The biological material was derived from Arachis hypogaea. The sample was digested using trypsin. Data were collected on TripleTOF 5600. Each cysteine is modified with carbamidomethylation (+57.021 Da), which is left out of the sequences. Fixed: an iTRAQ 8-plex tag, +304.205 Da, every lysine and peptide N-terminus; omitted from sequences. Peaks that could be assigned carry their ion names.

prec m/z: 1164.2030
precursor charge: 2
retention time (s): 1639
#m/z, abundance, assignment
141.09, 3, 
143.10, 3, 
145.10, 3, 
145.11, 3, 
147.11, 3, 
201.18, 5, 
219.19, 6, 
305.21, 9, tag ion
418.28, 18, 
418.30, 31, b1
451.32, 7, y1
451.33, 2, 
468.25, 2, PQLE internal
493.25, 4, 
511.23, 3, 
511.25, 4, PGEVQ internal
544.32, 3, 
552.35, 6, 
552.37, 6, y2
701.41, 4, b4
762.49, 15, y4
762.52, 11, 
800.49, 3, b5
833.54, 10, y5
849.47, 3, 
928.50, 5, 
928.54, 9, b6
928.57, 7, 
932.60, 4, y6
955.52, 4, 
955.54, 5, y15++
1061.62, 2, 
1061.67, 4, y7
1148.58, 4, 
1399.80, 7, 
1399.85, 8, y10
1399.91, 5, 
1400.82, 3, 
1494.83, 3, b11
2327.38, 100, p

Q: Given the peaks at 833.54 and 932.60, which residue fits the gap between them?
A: Delta = 99.06; match: valine (V) (residue mass 99.07).

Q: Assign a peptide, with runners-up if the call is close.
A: LPGEVQPQLEVAPITK 99%

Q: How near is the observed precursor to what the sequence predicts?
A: The theoretical m/z is 1164.1934, which gives an error of +8.3 ppm.

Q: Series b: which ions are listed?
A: b1, b4, b5, b6 and b11.